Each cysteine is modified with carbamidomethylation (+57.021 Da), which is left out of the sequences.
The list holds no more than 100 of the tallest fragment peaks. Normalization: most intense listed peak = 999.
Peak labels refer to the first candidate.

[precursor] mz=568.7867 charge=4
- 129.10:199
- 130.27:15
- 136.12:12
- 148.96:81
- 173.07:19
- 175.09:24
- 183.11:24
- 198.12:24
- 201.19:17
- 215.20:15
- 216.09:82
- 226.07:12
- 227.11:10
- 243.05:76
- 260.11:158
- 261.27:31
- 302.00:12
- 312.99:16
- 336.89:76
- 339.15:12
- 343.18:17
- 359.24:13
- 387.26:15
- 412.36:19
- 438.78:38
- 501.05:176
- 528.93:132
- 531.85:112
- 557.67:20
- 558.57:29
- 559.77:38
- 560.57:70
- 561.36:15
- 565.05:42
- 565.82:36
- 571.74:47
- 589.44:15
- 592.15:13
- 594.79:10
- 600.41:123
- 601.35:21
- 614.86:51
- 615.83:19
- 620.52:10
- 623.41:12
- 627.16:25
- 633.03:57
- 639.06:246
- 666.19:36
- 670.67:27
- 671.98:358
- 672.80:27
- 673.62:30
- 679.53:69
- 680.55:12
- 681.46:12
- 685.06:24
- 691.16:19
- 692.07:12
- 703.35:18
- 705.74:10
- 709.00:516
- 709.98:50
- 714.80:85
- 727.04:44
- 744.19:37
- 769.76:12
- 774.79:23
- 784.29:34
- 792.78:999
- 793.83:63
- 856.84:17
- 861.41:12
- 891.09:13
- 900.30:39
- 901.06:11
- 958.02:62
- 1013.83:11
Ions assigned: y1 +R at 175.09; y8^2 at 501.05; y9^2 +D at 558.57; y10^2 +L at 614.86; y11^2 +E at 679.53; y12^2 +E at 744.19; y13^2 +P at 792.78; y13^3 at 528.93; y15^2 +SK at 900.30; y15^3 at 600.41; y16^3 +D at 639.06; y17^3 +V at 671.98; y18^3 +Q at 714.80; b2 +MQ at 260.11; b2-NH3 at 243.05
Interpretation: MQVDSKPEELDNVDREIVR
Assignment confidence: 0.99
Modifications: none
Mass error: +0.5 ppm
Bonds covered: 11 of 18
Neutral mass: 2271.118 Da
Order not fixed by the main ion series: S5-K6, N12-V18

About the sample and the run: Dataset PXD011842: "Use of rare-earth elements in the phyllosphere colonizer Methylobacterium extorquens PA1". Material from Methylorubrum extorquens PA1 was analysed. Conditions of this sample: strain: PA1; material: bacterial cells. Digestion protease: trypsin. Instrument: Orbitrap Fusion; fragmentation: HCD. Fragment tolerance: 0.5 m/z.